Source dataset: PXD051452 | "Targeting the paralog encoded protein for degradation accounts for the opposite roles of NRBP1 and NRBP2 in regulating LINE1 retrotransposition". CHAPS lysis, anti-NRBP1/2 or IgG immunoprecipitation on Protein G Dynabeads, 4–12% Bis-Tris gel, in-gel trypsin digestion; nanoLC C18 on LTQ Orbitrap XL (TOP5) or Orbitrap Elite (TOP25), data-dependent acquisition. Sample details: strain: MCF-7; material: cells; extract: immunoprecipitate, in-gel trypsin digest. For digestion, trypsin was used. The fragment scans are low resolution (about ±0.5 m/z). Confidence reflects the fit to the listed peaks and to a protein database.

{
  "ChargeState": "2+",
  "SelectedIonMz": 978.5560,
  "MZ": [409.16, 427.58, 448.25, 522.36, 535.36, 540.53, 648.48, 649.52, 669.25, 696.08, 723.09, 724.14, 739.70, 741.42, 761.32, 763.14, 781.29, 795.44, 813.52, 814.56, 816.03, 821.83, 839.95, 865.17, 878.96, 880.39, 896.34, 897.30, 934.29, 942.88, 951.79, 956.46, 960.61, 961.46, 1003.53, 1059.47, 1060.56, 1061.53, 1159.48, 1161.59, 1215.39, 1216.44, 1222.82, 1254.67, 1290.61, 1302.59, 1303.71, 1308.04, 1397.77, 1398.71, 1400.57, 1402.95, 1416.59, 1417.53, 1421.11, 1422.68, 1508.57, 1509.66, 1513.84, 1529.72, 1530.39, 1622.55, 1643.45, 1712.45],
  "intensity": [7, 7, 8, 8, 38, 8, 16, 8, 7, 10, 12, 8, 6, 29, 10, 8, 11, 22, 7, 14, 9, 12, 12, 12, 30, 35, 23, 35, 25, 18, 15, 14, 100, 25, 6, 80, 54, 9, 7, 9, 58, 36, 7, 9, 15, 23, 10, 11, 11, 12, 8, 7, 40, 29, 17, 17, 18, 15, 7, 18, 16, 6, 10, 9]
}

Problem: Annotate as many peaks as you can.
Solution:
b4-H2O 409.16
y4 448.25
b5-H2O 522.36
y5 535.36
b5 540.53
y6 648.48
y6 13C 649.52
b7 741.42
b8-NH3 781.29
y7 795.44
y15 2+ 821.83
b9-NH3 880.39
y8 896.34
b9 897.30
y9 1059.47
b11 1161.59
y11 1215.39
y11 13C 1216.44
b12-H2O 1290.61
y12 1302.59
y12 13C 1303.71
y13-H2O 1398.71
y13 1416.59
y13 13C 1417.53
b14 1508.57
b14 13C 1509.66
y14 1529.72

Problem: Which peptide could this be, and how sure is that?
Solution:
1) SIILLNSGVYTFLSSTLK (confidence 99%)

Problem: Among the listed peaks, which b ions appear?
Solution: b5, b7, b9, b11 and b14.

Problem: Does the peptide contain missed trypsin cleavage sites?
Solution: Zero missed sites.

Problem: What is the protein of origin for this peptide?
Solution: Estrogen receptor (ESR1, P03372), residues 450 to 467.

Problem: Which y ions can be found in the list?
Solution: y4, y5, y6, y7, y8, y9, y11, y12, y13, y14 and y15.